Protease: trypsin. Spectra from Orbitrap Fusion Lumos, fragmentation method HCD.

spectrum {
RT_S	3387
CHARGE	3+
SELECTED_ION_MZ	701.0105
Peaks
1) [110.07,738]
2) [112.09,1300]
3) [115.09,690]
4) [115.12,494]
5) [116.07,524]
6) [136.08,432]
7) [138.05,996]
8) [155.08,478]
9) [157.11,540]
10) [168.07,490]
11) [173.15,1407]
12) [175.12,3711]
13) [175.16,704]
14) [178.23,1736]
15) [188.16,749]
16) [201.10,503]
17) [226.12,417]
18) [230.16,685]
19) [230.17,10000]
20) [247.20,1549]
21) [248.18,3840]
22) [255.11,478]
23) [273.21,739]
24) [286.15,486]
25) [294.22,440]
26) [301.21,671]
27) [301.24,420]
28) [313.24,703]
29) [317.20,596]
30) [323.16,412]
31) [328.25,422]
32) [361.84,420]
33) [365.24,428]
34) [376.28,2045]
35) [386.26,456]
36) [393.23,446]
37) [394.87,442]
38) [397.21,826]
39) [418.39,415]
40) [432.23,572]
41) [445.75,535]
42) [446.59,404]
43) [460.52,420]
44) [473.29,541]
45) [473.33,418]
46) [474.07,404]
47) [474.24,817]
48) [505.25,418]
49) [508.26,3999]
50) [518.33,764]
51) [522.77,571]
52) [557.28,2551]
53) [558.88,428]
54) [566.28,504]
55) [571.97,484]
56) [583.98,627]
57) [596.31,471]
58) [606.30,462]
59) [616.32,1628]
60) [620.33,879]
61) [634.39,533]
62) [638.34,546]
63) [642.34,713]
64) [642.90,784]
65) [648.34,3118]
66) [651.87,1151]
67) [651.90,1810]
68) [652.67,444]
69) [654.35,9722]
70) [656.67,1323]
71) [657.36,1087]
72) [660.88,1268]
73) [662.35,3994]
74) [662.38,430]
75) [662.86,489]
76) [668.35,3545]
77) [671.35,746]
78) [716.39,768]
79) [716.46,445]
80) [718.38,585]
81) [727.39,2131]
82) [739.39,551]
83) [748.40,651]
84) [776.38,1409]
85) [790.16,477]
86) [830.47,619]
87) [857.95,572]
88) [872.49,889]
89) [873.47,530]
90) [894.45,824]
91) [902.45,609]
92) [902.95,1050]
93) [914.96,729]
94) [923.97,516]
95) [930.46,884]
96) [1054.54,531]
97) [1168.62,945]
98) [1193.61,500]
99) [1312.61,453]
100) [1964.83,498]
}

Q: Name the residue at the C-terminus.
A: That is arginine (R).

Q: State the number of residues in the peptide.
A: 15 amino acid residues.

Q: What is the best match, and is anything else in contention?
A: [TMT6plex]-YDERPGPS[Phospho]PLPHRDR (very high, 99%)

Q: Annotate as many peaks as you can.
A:
immonium H: 110.07
immonium R-NH3: 112.09
immonium Y: 136.08
y1-H2O: 157.11
y1: 175.12
whole tag: 230.17
a1: 365.24
b1: 393.23
b4^2: 397.21
y7^2: 445.75
b6^2: 474.24
b2: 508.26
b7^2: 522.77
b8-H3PO4^2: 557.28
y4-NH3: 566.28
y5-H2O: 662.35
p-H3PO4^3: 668.35
PLPHRD internal: 716.39
y13-H3PO4^2: 748.40
b4-NH3: 776.38
y7-H2O: 872.49
y7-NH3: 873.47
b14-H3PO4^2: 914.96
b6-NH3: 930.46